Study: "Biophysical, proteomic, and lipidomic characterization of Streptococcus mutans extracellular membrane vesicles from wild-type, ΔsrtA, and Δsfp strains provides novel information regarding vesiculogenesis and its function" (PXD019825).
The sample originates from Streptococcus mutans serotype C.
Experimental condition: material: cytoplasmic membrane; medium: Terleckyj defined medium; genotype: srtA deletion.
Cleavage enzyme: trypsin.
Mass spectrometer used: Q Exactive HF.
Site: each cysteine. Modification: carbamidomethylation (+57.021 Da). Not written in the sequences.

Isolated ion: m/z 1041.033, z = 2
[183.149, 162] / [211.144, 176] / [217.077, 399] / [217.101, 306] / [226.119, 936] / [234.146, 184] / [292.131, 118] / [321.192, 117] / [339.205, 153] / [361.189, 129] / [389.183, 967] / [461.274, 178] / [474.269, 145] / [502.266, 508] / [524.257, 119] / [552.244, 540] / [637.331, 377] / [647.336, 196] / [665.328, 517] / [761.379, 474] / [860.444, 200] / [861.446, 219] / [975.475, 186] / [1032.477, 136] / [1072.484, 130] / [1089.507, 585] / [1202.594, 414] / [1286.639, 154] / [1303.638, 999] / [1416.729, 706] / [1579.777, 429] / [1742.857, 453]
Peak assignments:
y2 +SK: 234.15
y4 +NI: 461.27
y6 +GE: 647.34
y7 +N: 761.38
y8 +V: 860.44
y9 +D: 975.48
y10 +N: 1089.51
y11 +L: 1202.59
y12 +T: 1303.64
y13 +L: 1416.73
y14 +Y: 1579.78
y15 +Y: 1742.86
b2 +LP: 211.14
b3 +Q: 339.21
b4 +Y: 502.27
b5 +Y: 665.33
y10-NH3: 1072.48
y12-NH3: 1286.64
b3-H2O: 321.19
b7-H2O: 861.45
a2: 183.15
a4: 474.27
a5: 637.33
int PQ: 226.12
int QY: 292.13
int PQY: 389.18
int PQYY: 552.24
First choice: LPQYYLTLNDVNGENISK 99%
Modifications: none
Explained intensity: 90%
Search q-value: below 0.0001
Protein's organism: Streptococcus mutans